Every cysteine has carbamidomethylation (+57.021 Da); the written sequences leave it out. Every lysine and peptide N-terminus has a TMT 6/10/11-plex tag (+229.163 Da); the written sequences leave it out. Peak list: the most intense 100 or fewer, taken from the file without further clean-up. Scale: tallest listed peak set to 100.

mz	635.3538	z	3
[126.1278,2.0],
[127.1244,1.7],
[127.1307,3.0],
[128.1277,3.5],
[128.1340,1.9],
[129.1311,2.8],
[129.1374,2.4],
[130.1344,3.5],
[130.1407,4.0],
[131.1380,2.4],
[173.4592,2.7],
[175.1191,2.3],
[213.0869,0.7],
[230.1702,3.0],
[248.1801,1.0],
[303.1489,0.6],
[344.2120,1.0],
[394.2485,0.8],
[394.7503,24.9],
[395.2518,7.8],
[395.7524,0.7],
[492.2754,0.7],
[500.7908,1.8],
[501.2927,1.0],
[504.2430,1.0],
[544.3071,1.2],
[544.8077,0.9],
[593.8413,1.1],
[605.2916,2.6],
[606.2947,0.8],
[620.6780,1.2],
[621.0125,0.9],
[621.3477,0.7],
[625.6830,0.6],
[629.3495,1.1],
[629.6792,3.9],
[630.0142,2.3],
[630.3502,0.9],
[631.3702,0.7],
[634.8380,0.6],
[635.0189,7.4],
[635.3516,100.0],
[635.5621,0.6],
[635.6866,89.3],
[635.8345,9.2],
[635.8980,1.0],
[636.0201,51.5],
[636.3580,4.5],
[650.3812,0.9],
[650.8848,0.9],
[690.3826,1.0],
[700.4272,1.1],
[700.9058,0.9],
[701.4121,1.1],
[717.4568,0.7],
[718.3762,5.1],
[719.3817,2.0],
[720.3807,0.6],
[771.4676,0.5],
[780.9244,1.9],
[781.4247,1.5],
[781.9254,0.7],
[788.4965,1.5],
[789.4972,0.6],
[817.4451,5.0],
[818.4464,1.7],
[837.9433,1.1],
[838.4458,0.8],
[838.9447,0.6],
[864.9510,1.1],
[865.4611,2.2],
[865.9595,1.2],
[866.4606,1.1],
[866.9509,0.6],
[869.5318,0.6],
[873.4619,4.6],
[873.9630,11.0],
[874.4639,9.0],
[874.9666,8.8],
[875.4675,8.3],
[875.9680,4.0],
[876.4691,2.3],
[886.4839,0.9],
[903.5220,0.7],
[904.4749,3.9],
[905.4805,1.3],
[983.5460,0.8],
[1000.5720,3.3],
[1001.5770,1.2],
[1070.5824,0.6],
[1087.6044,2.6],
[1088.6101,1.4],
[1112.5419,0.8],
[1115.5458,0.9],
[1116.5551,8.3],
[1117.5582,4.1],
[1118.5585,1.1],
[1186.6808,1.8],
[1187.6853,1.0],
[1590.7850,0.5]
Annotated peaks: 175.1191 (y1 +R), 717.4568 (y5), 788.4965 (y6 +A), 394.7503 (y6²⁺), 903.5220 (y7 +D), 1000.5720 (y8 +P), 500.7908 (y8²⁺), 1087.6044 (y9 +S), 544.3071 (y9²⁺), 1186.6808 (y10 +V), 593.8413 (y10²⁺), 650.3812 (y11²⁺ +I), 700.9058 (y12²⁺ +T), 780.9244 (y13²⁺ +C), 344.2120 (b1 +N), 504.2430 (b2 +C), 605.2916 (b3 +T), 718.3762 (b4 +I), 817.4451 (b5 +V), 904.4749 (b6 +S), 1116.5551 (b8 +PD), 865.4611 (b13²⁺), 700.4272 (y5-NH3), 771.4676 (y6-NH3), 983.5460 (y8-NH3), 492.2754 (y8-NH3²⁺), 1070.5824 (y9-NH3), 690.3826 (a4), 629.3495 (precursor-H2O³⁺), 629.6792 (precursor-NH3³⁺), 635.3516 (precursor³⁺), 213.0869 (PD internal), 230.1702 (intact tag), 126.1278 (reporter), 127.1244 (reporter), 127.1307 (reporter), 128.1277 (reporter), 128.1340 (reporter), 129.1311 (reporter), 129.1374 (reporter), 130.1344 (reporter), 130.1407 (reporter), 131.1380 (reporter), 395.2518 (y6²⁺+i), 395.7524 (y6²⁺+2i), 501.2927 (y8²⁺+i), 544.8077 (y9²⁺+i), 606.2947 (b3+i), 630.0142 (precursor-NH3³⁺+i), 630.3502 (precursor-NH3³⁺+2i), 635.6866 (precursor³⁺+i), 636.0201 (precursor³⁺+2i), 636.3580 (precursor³⁺+3i), 650.8848 (y11²⁺+i), 701.4121 (y12²⁺+i), 719.3817 (b4+i), 720.3807 (b4+2i), 781.4247 (y13²⁺+i), 781.9254 (y13²⁺+2i), 789.4972 (y6+i), 818.4464 (b5+i), 865.9595 (b13²⁺+i), 866.4606 (b13²⁺+2i), 905.4805 (b6+i), 1001.5770 (y8+i), 1088.6101 (y9+i), 1117.5582 (b8+i), 1118.5585 (b8+2i), 1187.6853 (y10+i)
Leading candidate: NCTIVSPDAGGAKR
Probability correct: 0.99
Mods: only the fixed ones
Chemical formula: C74[13C]8H140N22[15N]2O25S
Error: +2.3 ppm
Backbone bonds with an ion: 10 of 13
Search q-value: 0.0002
Protein match: Ribose-phosphate pyrophosphokinase 1 (PRPS1, P60891)
Taxon: Homo sapiens
Observed mass: 1903.040 Da
Order not shown by the fragments: G10-K13

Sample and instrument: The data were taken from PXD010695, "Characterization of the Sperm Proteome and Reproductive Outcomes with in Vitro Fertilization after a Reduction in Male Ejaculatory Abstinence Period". Biological source: Homo sapiens. Sample conditions: material: sperm from semen; clinical group: normal. enzyme=trypsin. Mass spectrometer: Orbitrap Fusion. Fragmentation method: HCD.